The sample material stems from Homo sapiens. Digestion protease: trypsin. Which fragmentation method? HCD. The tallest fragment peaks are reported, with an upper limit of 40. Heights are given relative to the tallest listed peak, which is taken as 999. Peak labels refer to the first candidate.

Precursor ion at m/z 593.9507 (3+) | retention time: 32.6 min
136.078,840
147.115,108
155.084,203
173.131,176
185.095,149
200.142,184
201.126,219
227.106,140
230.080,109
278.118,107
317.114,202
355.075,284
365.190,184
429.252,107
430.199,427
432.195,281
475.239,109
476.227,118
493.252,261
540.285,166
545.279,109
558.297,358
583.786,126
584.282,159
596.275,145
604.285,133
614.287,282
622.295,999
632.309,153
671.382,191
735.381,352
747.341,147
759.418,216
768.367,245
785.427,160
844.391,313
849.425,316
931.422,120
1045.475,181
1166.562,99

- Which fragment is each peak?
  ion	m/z
y1	147.115
y3	365.190
y4	493.252
y5	622.295
y6	735.381
y7	849.425
y10	1166.562
y10^2	583.786
b2	201.126
b4	430.199
b6	614.287
b8	768.367
b9	931.422
b10	1045.475
y2-18	200.142
y4-64	429.252
y4-18	475.239
y4-17	476.227
y5-64	558.297
y5-18	604.285
y6-64	671.382
y7-64	785.427
b6-18	596.275
a2	173.131
internal PG	155.084
internal PS	185.095
internal ND	230.080
internal YN	278.118
internal SND	317.114
internal PGYN	432.195
internal PGYNI	545.279
Imm-Y	136.078
y10^2 iso1	584.282

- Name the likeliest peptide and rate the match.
  * ISNDPSPGYNIEQM[Oxidation]AK	0.99

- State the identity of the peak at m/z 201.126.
  The signal at m/z 201.126 is annotated b2: the first 2 residues (IS), charge 1+.